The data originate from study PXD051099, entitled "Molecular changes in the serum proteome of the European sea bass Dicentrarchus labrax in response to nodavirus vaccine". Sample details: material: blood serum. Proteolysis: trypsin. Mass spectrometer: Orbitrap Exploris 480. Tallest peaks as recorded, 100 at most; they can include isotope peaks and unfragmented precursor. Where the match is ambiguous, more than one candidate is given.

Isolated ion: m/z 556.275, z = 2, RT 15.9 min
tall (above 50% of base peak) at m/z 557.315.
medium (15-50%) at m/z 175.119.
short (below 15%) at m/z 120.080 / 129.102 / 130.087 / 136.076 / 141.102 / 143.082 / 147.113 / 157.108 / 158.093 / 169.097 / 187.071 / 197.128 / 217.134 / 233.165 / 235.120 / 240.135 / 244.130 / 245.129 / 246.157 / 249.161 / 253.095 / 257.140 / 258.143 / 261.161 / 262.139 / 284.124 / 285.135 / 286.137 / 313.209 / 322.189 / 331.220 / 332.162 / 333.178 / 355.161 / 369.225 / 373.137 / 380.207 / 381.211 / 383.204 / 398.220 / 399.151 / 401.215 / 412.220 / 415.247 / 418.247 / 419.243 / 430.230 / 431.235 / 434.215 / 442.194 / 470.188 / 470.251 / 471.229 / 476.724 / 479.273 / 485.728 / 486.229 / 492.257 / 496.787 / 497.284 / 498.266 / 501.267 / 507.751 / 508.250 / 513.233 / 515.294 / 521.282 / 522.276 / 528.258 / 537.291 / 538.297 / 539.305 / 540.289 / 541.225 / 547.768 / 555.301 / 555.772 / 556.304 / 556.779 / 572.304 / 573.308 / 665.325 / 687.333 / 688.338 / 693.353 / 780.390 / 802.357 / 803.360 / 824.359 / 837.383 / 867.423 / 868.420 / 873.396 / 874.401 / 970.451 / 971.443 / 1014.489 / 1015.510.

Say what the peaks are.
175.12: y1 | 322.19: y2 | 419.24: y3 | 693.35: y5 | 780.39: y6 | 867.42: y7 | 434.22: y7++ | 1014.49: y8 | 507.75: y8++ | 245.13: b2 | 332.16: b3 | 157.11: y1-H2O | 158.09: y1-NH3 | 217.13: a2 | 547.77: precursor-NH3++ | 120.08: Imm-F | 508.25: y8++ M+1 | 868.42: y7 M+1

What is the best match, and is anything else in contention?
PFSSHHPFR
Reliability: confident
Alternative assignments: none in contention

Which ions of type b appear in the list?
b2 and b3.

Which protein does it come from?
Cystatin fetuin-A-type domain-containing protein (ahsg1, A0A8P4FWC9), residues 347 to 355.

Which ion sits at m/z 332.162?
You are looking at b3 at m/z 332.162, which corresponds to the first 3 residues (PFS), charge 1+.